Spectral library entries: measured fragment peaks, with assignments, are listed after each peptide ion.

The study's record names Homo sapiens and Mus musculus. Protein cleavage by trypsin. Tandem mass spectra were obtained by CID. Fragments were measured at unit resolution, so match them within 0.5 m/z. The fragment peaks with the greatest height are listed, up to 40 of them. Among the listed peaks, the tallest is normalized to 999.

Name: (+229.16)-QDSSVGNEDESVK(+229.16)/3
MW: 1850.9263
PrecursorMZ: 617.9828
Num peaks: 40
230.2 27
359.2 29 y(1)-NH3
376.2 606 y(1)
377.3 124 y(1) 13C
475.2 85 y(2)
476.4 60
488.1 41
489.4 27
518.3 57
524.2 113 b(8)²⁺
560.0 30 b(3)
562.4 108 y(3)
563.4 27 y(3) 13C
585.7 256
600.2 39
602.2 27
606.4 55
609.2 33
610.1 62
612.1 118 precursor-H2O³⁺
612.8 41
634.3 36
637.0 59
638.0 38
646.1 170 b(10)²⁺
680.3 98 b(11)-H2O²⁺
680.9 80
689.2 102 b(11)²⁺
689.9 139
730.2 999 b(12)-H2O²⁺
738.5 71
739.2 345 b(12)²⁺
748.2 46
806.3 45 y(5)
917.3 31 b(7)
1006.5 36
1077.3 36
1078.5 41
1079.6 38
1081.6 42
Reliability: confident

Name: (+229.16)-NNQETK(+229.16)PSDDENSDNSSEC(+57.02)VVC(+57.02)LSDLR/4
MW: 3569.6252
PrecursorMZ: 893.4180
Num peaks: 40
288.1 145 y(2)
403.1 138 y(3)
490.1 150 y(4)
587.3 999 b(6)²⁺
588.5 109
603.2 103 y(5)
746.1 88
763.3 335 y(6)
764.3 105 y(6) 13C
858.6 73
862.3 311 y(7)
863.4 85 y(7) 13C
867.3 83
870.8 69 y(15)²⁺
873.4 174
875.7 84
884.9 74
903.7 80
916.0 69 b(12)²⁺
930.8 90
931.6 72
936.9 430
937.9 78
959.5 93 b(13)²⁺
990.3 103
997.6 72
1017.1 105 b(14)²⁺
1028.3 406
1051.2 114
1057.1 724
1074.5 118
1117.7 129 b(16)²⁺
1121.3 110
1133.2 119
1226.3 101
1260.3 122
1305.4 71 b(19)²⁺
1355.3 245 b(20)²⁺
1404.5 356 b(21)²⁺
1405.5 140
Reliability: confident

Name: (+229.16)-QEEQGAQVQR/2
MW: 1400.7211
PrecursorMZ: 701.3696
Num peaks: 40
230.2 61
358.2 149 b(1)
401.3 118
459.2 102 a(2)
487.2 224 b(2)
488.1 64 b(2) 13C
550.1 153
616.4 344 b(3)
631.7 108
634.9 53
644.0 71
652.7 999
653.7 64
658.2 120 y(6)
683.3 59
689.7 82
692.9 679
744.6 153 b(4)
769.3 83 y(7)-NH3
786.4 267 y(7)
787.5 80 y(7) 13C
801.5 119 b(5)
853.4 102
872.4 160 b(6)
897.5 64 y(8)-H2O
915.5 325 y(8)
916.4 72 y(8) 13C
1000.5 327 b(7)
1044.4 205 y(9)
1045.3 125 y(9) 13C
1099.5 180 b(8)
1100.4 57 b(8) 13C
1172.7 66
1227.5 211 b(9)
1228.4 103 b(9) 13C
1243.3 121
1244.5 201
1245.5 234
1246.4 190
1247.4 237
Reliability: confident

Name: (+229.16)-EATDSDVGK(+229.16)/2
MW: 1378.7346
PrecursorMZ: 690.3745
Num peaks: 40
230.3 146
359.2 176 b(1)
376.2 124 y(1)
430.1 128 b(2)
433.3 175 y(2)
532.3 999 y(3)
533.5 142 y(3) 13C
611.0 67
636.8 88
646.2 795 b(4)
647.2 318
657.1 72
658.4 101
660.3 80
667.2 75
668.1 212
669.0 108
672.3 382
673.3 79
675.5 66
678.0 73
678.8 93
681.4 602 precursor-H2O²⁺
682.4 73
733.4 100 b(5)
734.3 691 y(5)
735.4 123 y(5) 13C
788.0 120
805.2 75
848.2 759 b(6)
849.3 363 y(6)
947.2 131 b(7)
950.3 117 y(7)
1021.3 172 y(8)
1022.5 110 y(8) 13C
1150.5 77
1222.3 152
1223.3 183
1224.3 156
1225.4 183
Reliability: confident

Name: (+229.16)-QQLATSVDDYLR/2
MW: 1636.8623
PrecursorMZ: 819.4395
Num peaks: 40
358.3 170 b(1)
376.4 148
451.2 633 y(3)
452.3 120 y(3) 13C
486.3 246 b(2)
501.4 385
566.3 999 y(4)
567.3 143 y(4) 13C
599.3 400 b(3)
670.3 391 b(4)
720.3 306
729.1 188
771.1 152 b(5)
772.0 175
777.8 142
781.5 191
782.9 153
788.4 259
798.4 308
799.8 235
801.3 456
804.0 143
810.5 466 precursor-H2O²⁺
811.4 192
902.1 132
951.7 181
968.4 117 y(8)
1001.8 419
1039.4 353 y(9)
1040.4 120 y(9) 13C
1072.5 697 b(8)
1073.3 150
1187.5 546 b(9)
1188.4 485 b(9) 13C
1280.4 176 y(11)
1281.6 143
1351.2 141
1463.3 152
1482.4 166
1483.5 126
Reliability: confident